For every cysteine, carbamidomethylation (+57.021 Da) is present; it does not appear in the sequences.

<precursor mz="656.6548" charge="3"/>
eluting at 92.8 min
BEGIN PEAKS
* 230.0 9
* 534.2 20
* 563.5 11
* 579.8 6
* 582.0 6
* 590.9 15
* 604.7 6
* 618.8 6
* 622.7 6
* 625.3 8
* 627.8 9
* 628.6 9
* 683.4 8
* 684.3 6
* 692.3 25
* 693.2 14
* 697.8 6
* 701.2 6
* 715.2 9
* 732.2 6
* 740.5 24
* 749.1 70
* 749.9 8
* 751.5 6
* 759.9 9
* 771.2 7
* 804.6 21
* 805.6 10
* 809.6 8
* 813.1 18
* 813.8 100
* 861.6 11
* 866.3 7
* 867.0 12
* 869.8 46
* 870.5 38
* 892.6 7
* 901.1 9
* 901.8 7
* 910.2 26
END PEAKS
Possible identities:
1) DNLELEEFRTRITNSM (99%)
Chemical formula: C82H134N24O30S
Mass error: +0.4 ppm
Backbone bonds with an ion: 9 of 15
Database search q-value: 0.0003
Protein match: Pentafunctional AROM polypeptide (aro1, Q9P7R0)
Interpreted peaks:
| m/z | ion |
|---|---|
| 230.0 | b2 |
| 563.5 | y9 2+ |
| 627.8 | y10 2+ |
| 683.4 | y11-H2O 2+ |
| 692.3 | y11 2+ |
| 749.1 | y12 2+ |
| 809.6 | b13 2+ |
| 813.8 | y13 2+ |
| 866.3 | b14 2+ |
| 869.8 | y14 2+ |
| 901.1 | b15-H2O 2+ |
| 910.2 | b15 2+ |

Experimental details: The sample was taken from Schizosaccharomyces pombe OY26. Conditions of this sample: strain: oy26; material: whole cell lysate; extract: in-gel digest with AspN. Digest: Asp-N. Mass spectrometer LTQ Orbitrap Elite, fragmentation CID. MS2 resolution: low (0.5 m/z tolerance).